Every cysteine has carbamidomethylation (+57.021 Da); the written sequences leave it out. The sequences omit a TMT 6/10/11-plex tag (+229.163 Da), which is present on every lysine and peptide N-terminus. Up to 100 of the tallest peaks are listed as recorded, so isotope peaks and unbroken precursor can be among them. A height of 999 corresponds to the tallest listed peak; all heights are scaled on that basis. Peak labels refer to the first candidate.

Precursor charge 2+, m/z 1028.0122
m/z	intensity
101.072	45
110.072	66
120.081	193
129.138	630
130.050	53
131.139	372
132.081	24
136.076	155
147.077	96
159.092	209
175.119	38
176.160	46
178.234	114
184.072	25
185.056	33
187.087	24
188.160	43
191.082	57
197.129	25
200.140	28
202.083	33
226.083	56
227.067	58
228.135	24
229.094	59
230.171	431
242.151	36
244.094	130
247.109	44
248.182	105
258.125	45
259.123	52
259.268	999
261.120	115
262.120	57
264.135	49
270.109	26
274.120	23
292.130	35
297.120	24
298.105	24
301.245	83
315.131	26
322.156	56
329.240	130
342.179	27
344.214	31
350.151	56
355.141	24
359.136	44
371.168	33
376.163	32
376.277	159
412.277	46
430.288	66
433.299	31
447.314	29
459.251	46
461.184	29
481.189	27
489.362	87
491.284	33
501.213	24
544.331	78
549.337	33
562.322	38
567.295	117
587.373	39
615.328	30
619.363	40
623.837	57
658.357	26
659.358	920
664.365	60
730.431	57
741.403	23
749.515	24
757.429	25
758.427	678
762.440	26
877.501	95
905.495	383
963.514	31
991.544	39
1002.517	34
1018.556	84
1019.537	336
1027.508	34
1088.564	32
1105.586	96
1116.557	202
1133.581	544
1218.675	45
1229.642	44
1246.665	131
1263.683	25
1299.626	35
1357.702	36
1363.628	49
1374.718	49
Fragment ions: b4 659.358 | b5 758.427 | reporter 129.138 | b8 1133.581 | tag ion 230.171 | b6 905.495 | reporter 131.139 | b7 1019.537 | immonium W 159.092 | b8-NH3 1116.557 | immonium F 120.081 | immonium Y 136.076 | b9 1246.665 | b1 329.240 | y2-NH3 244.094 | y2 261.120 | y1 147.077 | a8 1105.586 | a6 877.501 | a1 301.245 | b3 544.331 | b2 430.288 | int NN 229.094 | int FN 262.120 | a5 730.431 | int YW-CO 322.156 | int YW 350.151 | int QY-CO 264.135 | b10 1374.718 | b2-H2O 412.277 | a9 1218.675 | int WA 258.125 | immonium Q 101.072 | b9-NH3 1229.642 | a7 991.544 | int IQ 242.151 | b10-NH3 1357.702 | int QY 292.130 | b7-NH3 1002.517 | int FNN 376.163 | int NI-CO 200.140 | int NNI 342.179 | y3-NH3 315.131 | int NI 228.135 | y4-NH3 501.213 | b5-NH3 741.403
Peptide candidates:
1) VTNDVFNNIQYWANQ (prob. 99%)
Modifications: only the fixed ones; Calculated mass: 2054.0060 Da; Error: +1.8 ppm; Explained intensity: 68%; Source protein: Extracellular metalloprotease (mpr, P39790); Residues: 299-313; Order not fixed by the main ion series: Y11-A13

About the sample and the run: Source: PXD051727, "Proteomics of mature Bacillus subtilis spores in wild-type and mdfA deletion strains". Sample from Bacillus subtilis PY79. Sample conditions: strain: PY79; material: mature spores; extract: high pH reversed-phase peptide fraction; fraction: 5. Enzyme used for proteolysis: trypsin. Acquired on Orbitrap Fusion.